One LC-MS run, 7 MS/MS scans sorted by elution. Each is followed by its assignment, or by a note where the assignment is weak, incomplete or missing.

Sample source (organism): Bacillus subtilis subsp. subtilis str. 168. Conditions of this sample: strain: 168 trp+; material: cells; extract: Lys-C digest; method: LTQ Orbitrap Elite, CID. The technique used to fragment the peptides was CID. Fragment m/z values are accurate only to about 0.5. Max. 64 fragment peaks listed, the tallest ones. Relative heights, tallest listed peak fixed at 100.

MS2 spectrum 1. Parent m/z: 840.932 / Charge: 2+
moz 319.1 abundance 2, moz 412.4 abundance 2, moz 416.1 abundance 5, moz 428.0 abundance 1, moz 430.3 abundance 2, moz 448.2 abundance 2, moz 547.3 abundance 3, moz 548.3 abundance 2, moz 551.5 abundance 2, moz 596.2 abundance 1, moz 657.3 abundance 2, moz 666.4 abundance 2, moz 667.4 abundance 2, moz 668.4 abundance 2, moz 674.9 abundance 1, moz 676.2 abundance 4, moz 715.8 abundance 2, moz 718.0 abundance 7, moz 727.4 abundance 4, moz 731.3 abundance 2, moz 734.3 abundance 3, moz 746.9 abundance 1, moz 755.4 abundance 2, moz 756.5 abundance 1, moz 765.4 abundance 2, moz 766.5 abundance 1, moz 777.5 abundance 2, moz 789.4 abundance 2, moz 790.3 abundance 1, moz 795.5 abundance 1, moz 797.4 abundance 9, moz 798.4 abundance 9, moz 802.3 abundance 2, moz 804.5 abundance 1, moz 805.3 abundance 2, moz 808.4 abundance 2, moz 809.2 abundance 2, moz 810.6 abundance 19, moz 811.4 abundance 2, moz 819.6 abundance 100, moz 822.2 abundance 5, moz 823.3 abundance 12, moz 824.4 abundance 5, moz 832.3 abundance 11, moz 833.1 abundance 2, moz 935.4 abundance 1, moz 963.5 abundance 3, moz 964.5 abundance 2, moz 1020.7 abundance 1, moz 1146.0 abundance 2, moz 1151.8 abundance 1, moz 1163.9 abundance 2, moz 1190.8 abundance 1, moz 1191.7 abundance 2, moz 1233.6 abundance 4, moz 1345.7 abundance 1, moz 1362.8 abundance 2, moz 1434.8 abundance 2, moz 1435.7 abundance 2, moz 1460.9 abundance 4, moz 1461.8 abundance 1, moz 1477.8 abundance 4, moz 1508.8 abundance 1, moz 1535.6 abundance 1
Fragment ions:
547.3	y5
963.5	b9
1233.6	b11
1362.8	b12
1477.8	b13
430.3	y4-18
1460.9	b13-17
1461.8	b13-17 M+1
First choice: TGEVTRVGYK(carb)VEDGK, probability 0.25; (carb)-TGEVTRVGYKVEDGK, probability 0.15
The fragments leave the site open.
Measured neutral mass: 1679.849 Da

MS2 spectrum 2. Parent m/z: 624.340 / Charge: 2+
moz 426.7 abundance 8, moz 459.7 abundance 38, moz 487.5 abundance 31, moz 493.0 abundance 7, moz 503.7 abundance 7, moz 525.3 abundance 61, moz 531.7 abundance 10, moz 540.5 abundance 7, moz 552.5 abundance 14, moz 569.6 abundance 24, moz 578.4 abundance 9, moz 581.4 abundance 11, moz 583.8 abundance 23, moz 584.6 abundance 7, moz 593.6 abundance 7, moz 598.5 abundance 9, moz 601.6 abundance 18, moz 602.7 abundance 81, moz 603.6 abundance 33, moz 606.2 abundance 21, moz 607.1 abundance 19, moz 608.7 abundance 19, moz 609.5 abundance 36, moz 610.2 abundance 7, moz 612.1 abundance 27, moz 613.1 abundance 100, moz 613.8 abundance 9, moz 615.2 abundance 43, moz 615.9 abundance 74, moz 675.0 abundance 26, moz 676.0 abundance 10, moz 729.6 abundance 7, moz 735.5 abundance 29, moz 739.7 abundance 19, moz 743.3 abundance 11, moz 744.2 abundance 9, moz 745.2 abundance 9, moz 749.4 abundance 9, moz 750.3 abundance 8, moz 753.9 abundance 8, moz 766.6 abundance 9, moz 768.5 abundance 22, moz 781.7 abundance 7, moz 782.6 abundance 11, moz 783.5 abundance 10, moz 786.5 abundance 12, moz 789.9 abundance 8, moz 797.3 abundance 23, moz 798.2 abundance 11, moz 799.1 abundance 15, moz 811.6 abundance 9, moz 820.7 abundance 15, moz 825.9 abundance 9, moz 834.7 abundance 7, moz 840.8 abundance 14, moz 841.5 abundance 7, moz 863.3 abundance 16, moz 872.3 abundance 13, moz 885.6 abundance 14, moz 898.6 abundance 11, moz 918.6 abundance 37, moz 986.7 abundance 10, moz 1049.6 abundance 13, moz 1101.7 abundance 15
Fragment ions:
749.4	y7
786.5	b6
885.6	b7
986.7	b8
1101.7	b9
768.5	b6-18
615.2	prec-18^2+
First choice: (carb)-RLWISSVTDK, probability 0.35
Measured neutral mass: 1246.665 Da

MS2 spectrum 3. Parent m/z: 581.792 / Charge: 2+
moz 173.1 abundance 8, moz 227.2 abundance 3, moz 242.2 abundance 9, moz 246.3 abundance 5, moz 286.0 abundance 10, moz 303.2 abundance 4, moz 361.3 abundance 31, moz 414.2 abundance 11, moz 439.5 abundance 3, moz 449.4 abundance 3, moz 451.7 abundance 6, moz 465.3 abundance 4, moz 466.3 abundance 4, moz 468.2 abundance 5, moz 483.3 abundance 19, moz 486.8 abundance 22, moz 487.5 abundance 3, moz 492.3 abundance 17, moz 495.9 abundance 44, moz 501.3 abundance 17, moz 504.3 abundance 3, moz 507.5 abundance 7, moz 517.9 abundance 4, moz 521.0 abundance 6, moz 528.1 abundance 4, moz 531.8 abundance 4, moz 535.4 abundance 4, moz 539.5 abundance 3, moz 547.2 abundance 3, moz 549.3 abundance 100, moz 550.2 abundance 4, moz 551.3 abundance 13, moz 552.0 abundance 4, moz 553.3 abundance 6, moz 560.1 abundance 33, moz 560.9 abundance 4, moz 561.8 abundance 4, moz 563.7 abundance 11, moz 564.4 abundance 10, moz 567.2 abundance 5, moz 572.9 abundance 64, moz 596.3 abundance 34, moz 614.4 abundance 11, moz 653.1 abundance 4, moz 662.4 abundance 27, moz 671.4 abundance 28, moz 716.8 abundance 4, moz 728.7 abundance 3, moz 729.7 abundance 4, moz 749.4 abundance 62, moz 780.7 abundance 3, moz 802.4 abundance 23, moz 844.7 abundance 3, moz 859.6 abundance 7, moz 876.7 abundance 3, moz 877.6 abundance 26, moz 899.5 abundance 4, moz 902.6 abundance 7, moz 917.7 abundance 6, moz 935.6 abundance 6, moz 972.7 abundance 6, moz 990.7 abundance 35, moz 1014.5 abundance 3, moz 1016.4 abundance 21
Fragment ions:
246.3	y2
361.3	y3
492.3	y4
549.3	y5
662.4	y6
749.4	y7
877.6	y8
990.7	y9
495.9	y9^2+
173.1	b1
286.0	b2
414.2	b3
501.3	b4
614.4	b5
671.4	b6
802.4	b7
1016.4	b9
859.6	y8-18
486.8	y9-18^2+
483.3	b4-18
596.3	b5-18
899.5	b8-18
572.9	prec-18^2+
550.2	y5 M+1
First choice: (carb)-ELQSLGMDVK, probability 0.90
Chemical formula: C48H83N13O18S | Monoisotopic mass: 1161.5700 Da | Intensity explained: 74% | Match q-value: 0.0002 | Species: Bacillus subtilis | Measured neutral mass: 1161.569 Da

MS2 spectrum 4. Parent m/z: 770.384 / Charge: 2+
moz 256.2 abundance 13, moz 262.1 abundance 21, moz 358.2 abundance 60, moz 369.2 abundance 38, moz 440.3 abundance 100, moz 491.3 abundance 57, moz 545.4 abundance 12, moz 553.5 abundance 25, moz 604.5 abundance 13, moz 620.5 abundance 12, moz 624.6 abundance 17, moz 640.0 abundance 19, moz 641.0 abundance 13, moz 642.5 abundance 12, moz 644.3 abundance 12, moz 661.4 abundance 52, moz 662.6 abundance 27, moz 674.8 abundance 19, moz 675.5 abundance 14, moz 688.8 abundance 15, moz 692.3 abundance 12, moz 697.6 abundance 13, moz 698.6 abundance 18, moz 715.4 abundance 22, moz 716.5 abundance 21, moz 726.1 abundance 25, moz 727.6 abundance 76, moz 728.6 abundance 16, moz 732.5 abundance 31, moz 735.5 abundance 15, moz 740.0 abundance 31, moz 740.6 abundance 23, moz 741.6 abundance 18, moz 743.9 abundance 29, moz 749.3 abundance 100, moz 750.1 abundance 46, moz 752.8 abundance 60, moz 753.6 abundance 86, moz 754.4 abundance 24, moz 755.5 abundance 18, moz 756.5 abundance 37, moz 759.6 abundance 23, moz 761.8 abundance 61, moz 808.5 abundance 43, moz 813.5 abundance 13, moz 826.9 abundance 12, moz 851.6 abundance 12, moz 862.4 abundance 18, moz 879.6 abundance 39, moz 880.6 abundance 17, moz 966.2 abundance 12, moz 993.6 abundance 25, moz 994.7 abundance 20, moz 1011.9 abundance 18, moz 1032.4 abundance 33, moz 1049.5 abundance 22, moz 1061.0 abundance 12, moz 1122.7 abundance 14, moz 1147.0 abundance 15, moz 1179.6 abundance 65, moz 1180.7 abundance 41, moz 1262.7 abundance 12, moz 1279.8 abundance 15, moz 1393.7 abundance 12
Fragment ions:
491.3	y4
604.5	y5
808.5	y7
879.6	y8
440.3	y8^2+
993.6	y9
1122.7	y10
1179.6	y11
640.0	y12^2+
262.1	b2
732.5	b7
1049.5	b10
1262.7	b12
1393.7	b13
715.4	b7-17
644.3	b6-17 or y6-17
661.4	b6 or y6
862.4	b8-17 or y8-17
761.8	prec-18^2+
880.6	y8 M+1
1180.7	y11 M+1
First choice: (cam)-FGVGENAFGINVMK, probability 0.55
Measured neutral mass: 1538.753 Da

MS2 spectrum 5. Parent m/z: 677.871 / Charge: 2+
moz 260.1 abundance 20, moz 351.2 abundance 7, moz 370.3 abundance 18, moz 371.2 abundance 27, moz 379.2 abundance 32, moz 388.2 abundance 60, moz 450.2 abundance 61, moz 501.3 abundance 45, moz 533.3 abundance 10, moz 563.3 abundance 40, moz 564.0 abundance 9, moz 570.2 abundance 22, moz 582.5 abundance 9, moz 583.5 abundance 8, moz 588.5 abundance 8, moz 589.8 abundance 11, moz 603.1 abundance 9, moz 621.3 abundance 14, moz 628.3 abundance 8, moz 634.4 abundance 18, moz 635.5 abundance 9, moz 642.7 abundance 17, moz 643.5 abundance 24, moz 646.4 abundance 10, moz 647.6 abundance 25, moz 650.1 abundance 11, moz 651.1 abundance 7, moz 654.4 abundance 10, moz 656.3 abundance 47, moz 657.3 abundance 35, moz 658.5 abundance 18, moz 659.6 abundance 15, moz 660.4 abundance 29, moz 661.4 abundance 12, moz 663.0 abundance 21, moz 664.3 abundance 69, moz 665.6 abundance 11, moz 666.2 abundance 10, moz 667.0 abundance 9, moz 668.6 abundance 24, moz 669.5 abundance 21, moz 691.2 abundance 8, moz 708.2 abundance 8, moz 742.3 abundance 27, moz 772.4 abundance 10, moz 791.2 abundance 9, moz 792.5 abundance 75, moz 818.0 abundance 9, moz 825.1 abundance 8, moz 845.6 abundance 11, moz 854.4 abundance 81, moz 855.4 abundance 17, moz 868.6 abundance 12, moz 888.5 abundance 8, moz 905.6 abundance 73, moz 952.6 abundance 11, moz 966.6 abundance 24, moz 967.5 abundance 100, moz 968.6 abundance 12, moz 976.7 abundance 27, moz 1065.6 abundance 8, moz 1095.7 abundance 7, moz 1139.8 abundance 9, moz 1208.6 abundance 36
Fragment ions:
260.1	y2
388.2	y3
501.3	y4
664.3	y5
792.5	y6
905.6	y7
976.7	y8
379.2	b3
450.2	b4
563.3	b5
691.2	b6
854.4	b7
967.5	b8
1095.7	b9
1208.6	b10
370.3	y3-18
371.2	y3-17
646.4	y5-18
888.5	y7-17
351.2	a3
855.4	b7 M+1
968.6	b8 M+1
First choice: (carb)-TAYAIQYLQLK, probability 0.90
Chemical formula: C63H99N15O18 | Monoisotopic mass: 1353.7293 Da | Intensity explained: 57% | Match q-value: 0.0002 | Species: Bacillus subtilis | Measured neutral mass: 1353.727 Da

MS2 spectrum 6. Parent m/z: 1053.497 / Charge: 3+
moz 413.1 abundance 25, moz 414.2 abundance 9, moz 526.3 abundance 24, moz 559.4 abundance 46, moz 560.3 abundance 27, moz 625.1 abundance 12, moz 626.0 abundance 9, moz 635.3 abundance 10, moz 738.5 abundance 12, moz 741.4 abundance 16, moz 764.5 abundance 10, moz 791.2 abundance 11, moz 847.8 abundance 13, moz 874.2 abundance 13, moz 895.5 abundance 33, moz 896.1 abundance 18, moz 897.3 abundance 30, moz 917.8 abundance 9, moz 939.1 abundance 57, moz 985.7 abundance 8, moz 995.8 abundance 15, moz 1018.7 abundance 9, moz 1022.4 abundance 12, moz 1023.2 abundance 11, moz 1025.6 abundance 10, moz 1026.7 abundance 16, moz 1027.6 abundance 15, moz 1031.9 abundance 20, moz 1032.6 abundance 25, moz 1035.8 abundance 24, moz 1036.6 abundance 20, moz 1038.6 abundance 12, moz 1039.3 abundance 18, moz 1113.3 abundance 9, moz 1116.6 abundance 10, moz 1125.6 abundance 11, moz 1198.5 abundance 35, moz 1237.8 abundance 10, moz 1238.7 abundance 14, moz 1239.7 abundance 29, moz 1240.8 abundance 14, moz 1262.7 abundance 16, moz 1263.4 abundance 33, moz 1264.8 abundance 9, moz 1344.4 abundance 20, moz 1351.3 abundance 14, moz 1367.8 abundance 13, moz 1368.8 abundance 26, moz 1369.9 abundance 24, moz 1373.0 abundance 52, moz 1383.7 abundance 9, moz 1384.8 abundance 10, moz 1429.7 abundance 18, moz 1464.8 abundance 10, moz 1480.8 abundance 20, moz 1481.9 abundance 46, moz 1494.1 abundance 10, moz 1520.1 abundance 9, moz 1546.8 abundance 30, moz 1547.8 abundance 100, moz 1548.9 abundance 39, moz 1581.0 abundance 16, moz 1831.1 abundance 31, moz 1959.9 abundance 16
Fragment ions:
741.4	y5
985.7	y7
895.5	y13^2+
939.1	y14^2+
995.8	y15^2+
1116.6	y17^2+
1198.5	y18^2+
1262.7	y19^2+
1344.4	y20^2+
1373.0	y21^2+
1494.1	y23^2+
635.3	b6
764.5	b7
1022.4	b9-18
1367.8	b22-18^2+
First choice: TAELGYEYIELSPREDFC(cam)PFYK(carb)YPK, probability 0.30
Measured neutral mass: 3157.469 Da

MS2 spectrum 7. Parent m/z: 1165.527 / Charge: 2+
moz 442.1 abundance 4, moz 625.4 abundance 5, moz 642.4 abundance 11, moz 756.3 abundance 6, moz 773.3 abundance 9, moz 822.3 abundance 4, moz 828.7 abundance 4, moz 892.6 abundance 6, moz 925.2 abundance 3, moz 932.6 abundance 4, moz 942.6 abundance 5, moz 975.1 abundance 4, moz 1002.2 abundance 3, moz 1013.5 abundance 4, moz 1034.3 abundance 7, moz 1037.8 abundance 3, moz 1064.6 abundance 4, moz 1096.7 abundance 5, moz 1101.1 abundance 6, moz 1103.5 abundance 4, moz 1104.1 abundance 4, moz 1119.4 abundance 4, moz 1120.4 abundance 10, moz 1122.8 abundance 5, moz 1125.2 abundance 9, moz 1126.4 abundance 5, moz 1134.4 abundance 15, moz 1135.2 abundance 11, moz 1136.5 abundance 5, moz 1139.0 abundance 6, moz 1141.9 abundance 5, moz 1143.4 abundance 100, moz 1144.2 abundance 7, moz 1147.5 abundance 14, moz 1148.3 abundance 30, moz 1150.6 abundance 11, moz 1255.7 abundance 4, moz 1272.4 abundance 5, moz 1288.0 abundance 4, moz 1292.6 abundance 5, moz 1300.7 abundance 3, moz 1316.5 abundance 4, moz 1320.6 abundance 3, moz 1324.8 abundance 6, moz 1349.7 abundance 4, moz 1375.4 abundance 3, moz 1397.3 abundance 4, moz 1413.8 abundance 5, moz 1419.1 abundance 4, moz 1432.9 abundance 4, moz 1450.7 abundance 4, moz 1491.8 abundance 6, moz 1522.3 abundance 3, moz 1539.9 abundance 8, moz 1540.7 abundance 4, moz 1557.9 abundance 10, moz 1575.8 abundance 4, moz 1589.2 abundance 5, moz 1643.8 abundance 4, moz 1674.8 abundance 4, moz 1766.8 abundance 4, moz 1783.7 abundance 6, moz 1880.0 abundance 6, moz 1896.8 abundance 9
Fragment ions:
1557.9	y14
442.1	b4
642.4	b6
773.3	b7
1300.7	b12
1413.8	b13
1783.7	b16
1896.8	b17
1539.9	y14-18
1766.8	b16-17
1880.0	b17-17
1143.4	a11
First choice: (carb)-HSSSEAMPTAEEIEQLIEAQS, probability 0.35
Measured neutral mass: 2329.039 Da